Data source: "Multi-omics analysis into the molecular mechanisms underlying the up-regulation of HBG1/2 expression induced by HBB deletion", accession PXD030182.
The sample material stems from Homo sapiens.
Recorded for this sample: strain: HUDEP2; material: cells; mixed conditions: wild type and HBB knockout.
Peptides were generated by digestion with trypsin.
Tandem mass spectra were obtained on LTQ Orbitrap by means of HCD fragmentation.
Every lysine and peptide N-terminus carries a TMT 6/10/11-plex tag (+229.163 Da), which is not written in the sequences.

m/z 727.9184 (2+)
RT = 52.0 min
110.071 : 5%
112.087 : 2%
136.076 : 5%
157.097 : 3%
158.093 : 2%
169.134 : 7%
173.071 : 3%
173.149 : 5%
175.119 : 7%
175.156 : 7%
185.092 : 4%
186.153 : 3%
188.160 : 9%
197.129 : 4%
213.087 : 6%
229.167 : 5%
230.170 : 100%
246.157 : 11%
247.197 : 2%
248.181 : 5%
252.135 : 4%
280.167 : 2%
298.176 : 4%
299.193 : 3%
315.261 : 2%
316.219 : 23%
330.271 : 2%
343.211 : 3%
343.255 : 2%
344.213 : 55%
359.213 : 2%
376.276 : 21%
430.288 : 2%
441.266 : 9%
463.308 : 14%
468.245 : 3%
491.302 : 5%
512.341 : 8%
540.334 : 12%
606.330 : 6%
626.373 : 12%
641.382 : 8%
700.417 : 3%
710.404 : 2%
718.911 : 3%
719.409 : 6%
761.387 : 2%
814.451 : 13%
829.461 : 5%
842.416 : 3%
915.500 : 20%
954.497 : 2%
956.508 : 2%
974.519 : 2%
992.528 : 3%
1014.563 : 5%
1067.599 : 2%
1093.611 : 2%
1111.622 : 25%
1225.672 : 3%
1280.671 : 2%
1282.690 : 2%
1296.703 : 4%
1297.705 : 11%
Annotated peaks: y1 +K = 376.276, y2 +S = 463.308, y3 +Y = 626.373, y5 +ST = 814.451, y6 +T = 915.500, y7 +V = 1014.563, y8 +P = 1111.622, b1 +N = 344.213, b2 +P = 441.266, b3 +V = 540.334, b4 +T = 641.382, b6 +ST = 829.461, b7 +Y = 992.528, y8-H2O = 1093.611, b5-H2O = 710.404, b7-H2O = 974.519, a1 = 316.219, a3 = 512.341, parent-H2O²⁺ = 718.911, parent-NH3²⁺ = 719.409, int(PV-CO) = 169.134, int(PV) = 197.129, int(PVT-H2O) = 280.167, int(PVT) = 298.176, immonium Y = 136.076, intact tag = 230.170
Match: NPVTSTYSK
Conf.: confident
Calculated mass: 1453.8182 Da | Explained intensity: 71% | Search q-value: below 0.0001 | Protein match: 5'-AMP-activated protein kinase catalytic subunit alpha-1 (PRKAA1, Q13131) | Residues: 449-457 | Neutral mass: 1453.822 Da | Order not shown by the fragments: S5-T6